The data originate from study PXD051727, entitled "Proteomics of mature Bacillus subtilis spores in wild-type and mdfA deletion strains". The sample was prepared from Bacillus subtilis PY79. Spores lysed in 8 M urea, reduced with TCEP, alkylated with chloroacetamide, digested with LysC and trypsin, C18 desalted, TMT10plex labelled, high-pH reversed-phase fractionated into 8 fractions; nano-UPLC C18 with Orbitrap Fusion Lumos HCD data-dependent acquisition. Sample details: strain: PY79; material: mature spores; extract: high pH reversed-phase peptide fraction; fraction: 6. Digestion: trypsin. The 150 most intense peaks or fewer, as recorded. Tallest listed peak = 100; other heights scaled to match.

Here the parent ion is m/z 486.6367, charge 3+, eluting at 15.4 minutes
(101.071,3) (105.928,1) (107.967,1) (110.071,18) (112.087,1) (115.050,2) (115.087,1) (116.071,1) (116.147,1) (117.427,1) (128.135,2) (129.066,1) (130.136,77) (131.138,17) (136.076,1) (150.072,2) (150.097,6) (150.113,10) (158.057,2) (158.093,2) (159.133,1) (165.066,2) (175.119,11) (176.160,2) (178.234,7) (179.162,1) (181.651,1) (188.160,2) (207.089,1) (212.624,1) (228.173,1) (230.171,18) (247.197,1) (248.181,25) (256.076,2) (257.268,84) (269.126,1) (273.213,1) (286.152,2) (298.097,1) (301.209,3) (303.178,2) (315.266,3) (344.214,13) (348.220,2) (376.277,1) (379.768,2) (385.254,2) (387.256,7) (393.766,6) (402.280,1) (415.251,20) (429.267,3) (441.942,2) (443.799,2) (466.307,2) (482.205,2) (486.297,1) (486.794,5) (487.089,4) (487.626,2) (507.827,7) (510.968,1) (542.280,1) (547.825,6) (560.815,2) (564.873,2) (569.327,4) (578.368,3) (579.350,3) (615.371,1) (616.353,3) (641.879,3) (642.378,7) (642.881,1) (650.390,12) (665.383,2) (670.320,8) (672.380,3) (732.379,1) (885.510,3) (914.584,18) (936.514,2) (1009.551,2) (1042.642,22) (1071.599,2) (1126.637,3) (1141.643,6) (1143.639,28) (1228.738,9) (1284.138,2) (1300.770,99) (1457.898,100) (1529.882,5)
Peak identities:
101.07: Imm-Q
112.09: Imm-R-NH3
128.14: tag reporter
130.14: tag reporter
131.14: tag reporter
158.09: y1-NH3+
175.12: y1+
230.17: whole tag
273.21: a1+
286.15: y2-NH3+
301.21: b1+
303.18: y2+
385.25: b3-NH3++
393.77: b3++
429.27: b2+
578.37: b6++
579.35: y7++
672.38: y5+
914.58: b4+
1042.64: b5+
1457.90: parent+
Top hit: [+229.1629]-AQK[+229.1629]QQIQR, probability 90%
Molecular formula: C57[13C]8H114N18[15N]2O17
Calculated mass: 1456.8880 Da
Error: +0.2 ppm
Explained intensity: 39%
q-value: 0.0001